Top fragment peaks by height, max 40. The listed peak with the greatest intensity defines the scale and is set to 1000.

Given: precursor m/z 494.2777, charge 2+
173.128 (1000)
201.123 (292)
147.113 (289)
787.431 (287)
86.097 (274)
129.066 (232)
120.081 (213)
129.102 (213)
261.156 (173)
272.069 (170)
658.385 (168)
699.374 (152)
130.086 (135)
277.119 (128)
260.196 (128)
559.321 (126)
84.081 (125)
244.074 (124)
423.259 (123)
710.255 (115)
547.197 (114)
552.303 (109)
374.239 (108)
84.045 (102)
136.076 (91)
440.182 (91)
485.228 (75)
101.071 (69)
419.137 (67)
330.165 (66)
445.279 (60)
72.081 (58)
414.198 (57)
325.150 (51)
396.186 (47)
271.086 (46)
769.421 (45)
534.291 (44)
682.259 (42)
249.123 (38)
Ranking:
* SLEVNALGGK: 0.99
Elemental formula: C42H74N12O15
Calculated mass: 986.5397 Da
Explained intensity: 61%
Cleavages seen: 7 of 9
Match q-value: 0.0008
Organism: Sordaria macrospora
Observed mass: 986.541 Da
Specificity: one end was not made by the enzyme
Order taken from the database: S1-L2
Matched peaks: 173.128 [a2], 201.123 [b2], 147.113 [y1], 787.431 [y8], 86.097 [imm L/I], 129.102 [y1-H2O], 261.156 [y3], 658.385 [y7], 130.086 [y1-NH3], 559.321 [y6], 84.081 [imm K-NH3], 374.239 [y4], 84.045 [imm E-H2O], 330.165 [b3], 445.279 [y5], 72.081 [imm V], 414.198 [int EVNA], 769.421 [y8-H2O]

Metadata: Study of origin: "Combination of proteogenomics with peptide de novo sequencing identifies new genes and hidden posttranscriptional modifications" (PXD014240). The biological source of the sample is Sordaria macrospora. Conditions of this sample: strain: R19027 (wild type); genotype: wild type; genome: PRJNA391581; material: mycelium; time: 7 days; medium: BMM liquid medium; method: trypsin digestion, pH 8. For digestion, trypsin was used.